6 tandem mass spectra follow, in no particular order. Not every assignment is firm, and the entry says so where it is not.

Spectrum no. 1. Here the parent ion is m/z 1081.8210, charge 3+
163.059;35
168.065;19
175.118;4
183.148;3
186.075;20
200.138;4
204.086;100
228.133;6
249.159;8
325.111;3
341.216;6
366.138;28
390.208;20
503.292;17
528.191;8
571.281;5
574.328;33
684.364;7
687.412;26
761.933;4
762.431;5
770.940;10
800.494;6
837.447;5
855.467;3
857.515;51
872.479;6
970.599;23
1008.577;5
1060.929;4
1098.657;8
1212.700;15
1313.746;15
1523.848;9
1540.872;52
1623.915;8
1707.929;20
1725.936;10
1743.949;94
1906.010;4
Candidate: N[Glycan:HexNAc2Hex8]LTNQLGLLAINTR - 0.90
Mass error: -4.1 ppm; Residues the ladder does not order: N1-L2, N12-T13
Fragment annotation: 175.118 is y1, 390.208 is y3, 503.292 is y4, 574.328 is y5, 687.412 is y6, 800.494 is y7, 857.515 is y8, 970.599 is y9, 1098.657 is y10, 1212.700 is y11, 1313.746 is y12, 228.133 is b2, 571.281 is b5, 684.364 is b6, 837.447 is b8-17, 200.138 is a2, 168.065 is oxonium HexNAc-2H2O, 186.075 is oxonium HexNAc-H2O, 204.086 is oxonium HexNAc, 366.138 is oxonium HexHexNAc, 528.191 is oxonium Hex2HexNAc, 770.940 is Y0^2+, 872.479 is Y1^2+, 1540.872 is Y0, 1743.949 is Y1

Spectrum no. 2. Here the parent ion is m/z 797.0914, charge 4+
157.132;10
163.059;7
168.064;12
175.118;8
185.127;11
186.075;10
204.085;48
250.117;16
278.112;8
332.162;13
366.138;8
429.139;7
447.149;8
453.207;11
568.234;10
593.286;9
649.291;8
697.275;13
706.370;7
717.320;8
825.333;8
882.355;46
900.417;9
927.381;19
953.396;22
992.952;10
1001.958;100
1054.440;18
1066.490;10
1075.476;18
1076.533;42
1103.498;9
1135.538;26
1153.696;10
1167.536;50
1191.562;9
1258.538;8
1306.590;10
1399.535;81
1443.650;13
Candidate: no confident match

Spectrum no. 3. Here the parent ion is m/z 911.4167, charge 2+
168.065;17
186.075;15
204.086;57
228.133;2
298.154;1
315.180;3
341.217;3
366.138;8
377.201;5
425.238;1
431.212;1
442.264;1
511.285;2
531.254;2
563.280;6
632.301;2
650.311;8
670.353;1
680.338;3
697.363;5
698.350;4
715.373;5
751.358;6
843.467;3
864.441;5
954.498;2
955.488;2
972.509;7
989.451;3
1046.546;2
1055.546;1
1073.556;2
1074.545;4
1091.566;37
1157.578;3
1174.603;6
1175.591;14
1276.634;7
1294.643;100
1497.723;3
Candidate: LN[Glycan:HexNAc2Hex2]LTSWKET - 0.90
Mass error: -6.3 ppm; Residues the ladder does not order: L1-N2
Fragment annotation: 377.201 is y3, 563.280 is y4, 650.311 is y5, 751.358 is y6, 864.441 is y7, 228.133 is b2, 341.217 is b3, 442.264 is b4, 715.373 is b6, 843.467 is b7, 972.509 is b8, 632.301 is y5-18, 425.238 is b4-17, 511.285 is b5-18, 697.363 is b6-18, 698.350 is b6-17, 954.498 is b8-18, 955.488 is b8-17, 168.065 is oxonium HexNAc-2H2O, 186.075 is oxonium HexNAc-H2O, 204.086 is oxonium HexNAc, 366.138 is oxonium HexHexNAc, 1091.566 is Y0, 1294.643 is Y1, 1497.723 is Y2, 315.180 is internal WK, 531.254 is internal SWKE

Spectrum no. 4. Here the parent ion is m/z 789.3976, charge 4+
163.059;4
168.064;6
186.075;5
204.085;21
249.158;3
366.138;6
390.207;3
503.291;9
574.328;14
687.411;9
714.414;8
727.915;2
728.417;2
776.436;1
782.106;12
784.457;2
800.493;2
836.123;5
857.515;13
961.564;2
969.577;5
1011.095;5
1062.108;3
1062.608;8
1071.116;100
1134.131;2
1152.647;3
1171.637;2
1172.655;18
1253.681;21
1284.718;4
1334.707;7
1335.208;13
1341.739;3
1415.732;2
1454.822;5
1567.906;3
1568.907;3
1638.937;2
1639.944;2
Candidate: KLRN[Glycan:HexNAc2Hex5]LTNQLGLLAINTR - 0.90
Mass error: -4.8 ppm; Residues the ladder does not order: K1-L9, N15-R17
Fragment annotation: 390.207 is y3, 503.291 is y4, 574.328 is y5, 687.411 is y6, 800.493 is y7, 857.515 is y8, 168.064 is oxonium HexNAc-2H2O, 186.075 is oxonium HexNAc-H2O, 204.085 is oxonium HexNAc, 366.138 is oxonium HexHexNAc, 714.414 is Y1^3+, 782.106 is Y2^3+, 836.123 is Y3^3+, 969.577 is Y0^2+, 1071.116 is Y1^2+, 1172.655 is Y2^2+, 1253.681 is Y3^2+, 1334.707 is Y4^2+, 1415.732 is Y5^2+, 1335.208 is Y4^2+ isotope

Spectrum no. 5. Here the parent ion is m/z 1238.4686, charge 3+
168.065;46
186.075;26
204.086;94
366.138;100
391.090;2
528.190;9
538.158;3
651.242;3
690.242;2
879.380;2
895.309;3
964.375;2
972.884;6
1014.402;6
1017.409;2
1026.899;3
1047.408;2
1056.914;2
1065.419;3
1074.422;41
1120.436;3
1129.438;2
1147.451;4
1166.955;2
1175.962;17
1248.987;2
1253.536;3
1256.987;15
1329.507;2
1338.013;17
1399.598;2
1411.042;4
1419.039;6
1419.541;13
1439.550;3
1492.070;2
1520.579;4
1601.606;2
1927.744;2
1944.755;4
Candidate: DC[Carbamidomethyl]DFLEDGEERN[Glycan:HexNAc4Hex5Fuc1]C[Carbamidomethyl]TGK - 0.90
Mass error: -4.9 ppm; Residues the ladder does not order: D1-D3, E6-D7, G8-K16
Fragment annotation: 391.090 is b3, 538.158 is b4, 651.242 is b5, 895.309 is b7, 168.065 is oxonium HexNAc-2H2O, 186.075 is oxonium HexNAc-H2O, 204.086 is oxonium HexNAc, 366.138 is oxonium HexHexNAc, 528.190 is oxonium Hex2HexNAc, 972.884 is Y0^2+, 1074.422 is Y1^2+, 1147.451 is Y1+Fuc^2+, 1175.962 is Y2^2+, 1248.987 is Y2+Fuc^2+, 1256.987 is Y3^2+, 1338.013 is Y4^2+, 1419.039 is Y5^2+, 1944.755 is Y0, 1419.541 is Y5^2+ isotope

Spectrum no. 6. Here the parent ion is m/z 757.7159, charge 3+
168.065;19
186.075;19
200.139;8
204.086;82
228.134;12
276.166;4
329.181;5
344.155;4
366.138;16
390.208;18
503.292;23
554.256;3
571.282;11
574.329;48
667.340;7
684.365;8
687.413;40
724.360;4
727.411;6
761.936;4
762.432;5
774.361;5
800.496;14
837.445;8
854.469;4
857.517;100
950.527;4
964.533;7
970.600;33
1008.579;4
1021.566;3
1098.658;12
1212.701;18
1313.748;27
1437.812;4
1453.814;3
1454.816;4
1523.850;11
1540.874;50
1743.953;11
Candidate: N[Glycan:HexNAc2Hex2]LTNQLGLLAINTR - 0.90
Mass error: -5.2 ppm; Residues the ladder does not order: N1-L2, T13-R14
Fragment annotation: 276.166 is y2, 390.208 is y3, 503.292 is y4, 574.329 is y5, 687.413 is y6, 800.496 is y7, 857.517 is y8, 970.600 is y9, 1098.658 is y10, 1212.701 is y11, 1313.748 is y12, 228.134 is b2, 329.181 is b3, 571.282 is b5, 684.365 is b6, 854.469 is b8, 554.256 is b5-17, 667.340 is b6-17, 724.360 is b7-17, 837.445 is b8-17, 950.527 is b9-17, 1021.566 is b10-17, 200.139 is a2, 168.065 is oxonium HexNAc-2H2O, 186.075 is oxonium HexNAc-H2O, 204.086 is oxonium HexNAc, 366.138 is oxonium HexHexNAc, 1540.874 is Y0, 1743.953 is Y1, 344.155 is internal TNQ

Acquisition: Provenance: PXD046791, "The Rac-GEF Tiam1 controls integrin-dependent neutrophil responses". Sampled organism(s): Mus musculus. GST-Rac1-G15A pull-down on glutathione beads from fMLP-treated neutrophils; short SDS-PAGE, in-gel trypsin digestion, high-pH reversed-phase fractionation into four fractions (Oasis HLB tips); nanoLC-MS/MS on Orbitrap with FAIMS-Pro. Sample details: material: neutrophils; treatment: fMLP; bait GST-Rac1-G15A; extract: GST-Rac1-G15A pull-down, high-pH reversed-phase fractions. Proteolysis: trypsin. The measurements used Orbitrap Fusion Lumos as the mass spectrometer and HCD for fragmentation.